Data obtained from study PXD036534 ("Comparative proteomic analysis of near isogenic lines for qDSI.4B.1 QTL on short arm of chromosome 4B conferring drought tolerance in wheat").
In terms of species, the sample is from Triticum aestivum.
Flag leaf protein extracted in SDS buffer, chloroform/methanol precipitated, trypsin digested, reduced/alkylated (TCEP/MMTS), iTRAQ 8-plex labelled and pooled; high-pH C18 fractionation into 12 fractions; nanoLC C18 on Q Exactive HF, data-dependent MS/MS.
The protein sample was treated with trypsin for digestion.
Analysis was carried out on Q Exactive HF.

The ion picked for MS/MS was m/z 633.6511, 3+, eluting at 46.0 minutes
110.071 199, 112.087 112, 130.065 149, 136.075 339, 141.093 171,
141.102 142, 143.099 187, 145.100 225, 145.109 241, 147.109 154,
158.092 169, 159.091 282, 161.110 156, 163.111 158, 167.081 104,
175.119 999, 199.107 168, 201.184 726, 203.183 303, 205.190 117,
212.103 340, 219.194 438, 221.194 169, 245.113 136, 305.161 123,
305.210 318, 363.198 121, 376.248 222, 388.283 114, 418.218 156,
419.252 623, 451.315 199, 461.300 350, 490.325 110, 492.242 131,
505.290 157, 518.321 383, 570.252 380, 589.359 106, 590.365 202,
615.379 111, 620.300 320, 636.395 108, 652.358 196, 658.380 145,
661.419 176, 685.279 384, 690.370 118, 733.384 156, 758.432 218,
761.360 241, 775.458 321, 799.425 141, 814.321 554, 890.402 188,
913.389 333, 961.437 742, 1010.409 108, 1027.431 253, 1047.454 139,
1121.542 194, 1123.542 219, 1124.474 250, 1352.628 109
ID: IK[+304.2054]DNPNVEDC[+45.9877]VFR 0.99
Elemental formula: C74[13C]7H131N22[15N]O25S2 | Calculated monoisotopic mass: 1897.9333 Da | Precursor mass error: -1.0 ppm | Bond coverage: 8 of 12 | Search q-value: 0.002 | Observed mass: 1897.931 Da | Residues the ladder does not order: I1-D3, C10-F12
Assigned peaks:
112.087: imm R-NH3
158.092: y1-NH3
175.119: y1
305.161: y2-NH3
305.210: cleaved tag
570.252: y4
661.419: b3
685.279: y5
758.432: b4-NH3
775.458: b4
814.321: y6
913.389: y7
1010.409: y8-NH3
1027.431: y8